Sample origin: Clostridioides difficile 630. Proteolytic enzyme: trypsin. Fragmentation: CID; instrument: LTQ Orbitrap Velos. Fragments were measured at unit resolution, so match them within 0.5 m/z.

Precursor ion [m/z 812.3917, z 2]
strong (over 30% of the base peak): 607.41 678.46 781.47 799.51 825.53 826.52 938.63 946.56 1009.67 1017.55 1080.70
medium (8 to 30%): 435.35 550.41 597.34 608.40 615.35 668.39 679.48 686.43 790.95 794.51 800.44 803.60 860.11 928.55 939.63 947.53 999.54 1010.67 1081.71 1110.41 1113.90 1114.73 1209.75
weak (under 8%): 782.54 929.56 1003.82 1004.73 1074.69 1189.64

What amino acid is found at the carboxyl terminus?
R = arginine.

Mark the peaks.
435.35  y3
550.41  y4
597.34  b8-H2O
607.41  y5
608.40  y5 M+1
615.35  b8
668.39  b9-H2O
678.46  y6
679.48  y6 M+1
686.43  b9
781.47  b10-H2O
782.54  b10-H2O M+1
799.51  b10
800.44  b10 M+1
803.60  precursor-H2O++
825.53  y7
826.52  y7 M+1
928.55  b11-H2O
929.56  b11-H2O M+1
938.63  y8
939.63  y8 M+1
946.56  b11
947.53  b11 M+1
999.54  b12-H2O
1009.67  y9
1010.67  y9 M+1
1017.55  b12
1074.69  b13
1080.70  y10
1081.71  y10 M+1
1189.64  b14
1209.75  y11

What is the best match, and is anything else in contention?
GGAGGDEAALFAGDLFR, probability 99%

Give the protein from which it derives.
Peptide chain release factor 1 (prfA, Q180Y2), residues 116 to 132.